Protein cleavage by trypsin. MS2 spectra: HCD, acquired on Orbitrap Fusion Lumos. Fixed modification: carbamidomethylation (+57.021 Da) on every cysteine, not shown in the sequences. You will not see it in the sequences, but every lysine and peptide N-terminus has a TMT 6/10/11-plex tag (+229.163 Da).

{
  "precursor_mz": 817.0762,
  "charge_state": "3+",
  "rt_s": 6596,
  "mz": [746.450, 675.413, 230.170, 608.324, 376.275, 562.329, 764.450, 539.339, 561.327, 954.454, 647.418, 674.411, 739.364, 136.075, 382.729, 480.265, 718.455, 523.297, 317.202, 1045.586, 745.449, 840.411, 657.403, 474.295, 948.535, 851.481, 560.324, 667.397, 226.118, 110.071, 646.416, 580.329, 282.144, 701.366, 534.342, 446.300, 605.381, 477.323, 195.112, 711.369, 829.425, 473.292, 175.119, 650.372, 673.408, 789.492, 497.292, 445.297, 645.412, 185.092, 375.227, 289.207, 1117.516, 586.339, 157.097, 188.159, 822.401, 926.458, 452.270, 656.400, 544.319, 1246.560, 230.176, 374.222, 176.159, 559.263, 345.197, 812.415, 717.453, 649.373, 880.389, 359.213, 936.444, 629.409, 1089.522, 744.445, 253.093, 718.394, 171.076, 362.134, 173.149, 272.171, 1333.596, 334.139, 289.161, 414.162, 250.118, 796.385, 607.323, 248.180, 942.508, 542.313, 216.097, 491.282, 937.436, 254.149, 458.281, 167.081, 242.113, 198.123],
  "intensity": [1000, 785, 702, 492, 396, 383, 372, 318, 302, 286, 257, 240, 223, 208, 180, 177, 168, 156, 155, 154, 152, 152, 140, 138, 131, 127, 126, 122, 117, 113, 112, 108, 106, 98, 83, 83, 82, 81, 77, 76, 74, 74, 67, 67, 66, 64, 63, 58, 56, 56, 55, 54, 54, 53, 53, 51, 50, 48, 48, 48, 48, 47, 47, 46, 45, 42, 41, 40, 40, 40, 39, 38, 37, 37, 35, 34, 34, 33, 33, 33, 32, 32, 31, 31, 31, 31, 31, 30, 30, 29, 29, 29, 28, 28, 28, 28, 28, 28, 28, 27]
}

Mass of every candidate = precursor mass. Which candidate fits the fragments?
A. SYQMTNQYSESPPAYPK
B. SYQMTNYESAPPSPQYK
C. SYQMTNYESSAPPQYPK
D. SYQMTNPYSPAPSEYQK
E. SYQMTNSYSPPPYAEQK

Candidate B.

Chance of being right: 99%
Ions assigned:
ion	m/z
y(1) +K	376.275
y(2) +Y	539.339
y(3) +Q	667.397
y(4) +P	764.450
y(4)²⁺	382.729
y(5) +S	851.481
y(6) +P	948.535
y(7) +P	1045.586
y(7)²⁺	523.297
b(1) +S	317.202
b(2) +Y	480.265
b(3) +Q	608.324
b(4) +M	739.364
b(5) +T	840.411
b(6) +N	954.454
b(7) +Y	1117.516
b(8) +E	1246.560
b(9) +S	1333.596
y(3)-NH3	650.372
b(5)-H2O	822.401
b(6)-H2O	936.444
b(6)-NH3	937.436
a(1)	289.207
a(2)	452.270
a(3)	580.329
a(4)	711.369
a(5)	812.415
a(6)	926.458
a(7)	1089.522
int PPS	282.144
Imm-Y	136.075
cleaved tag	230.170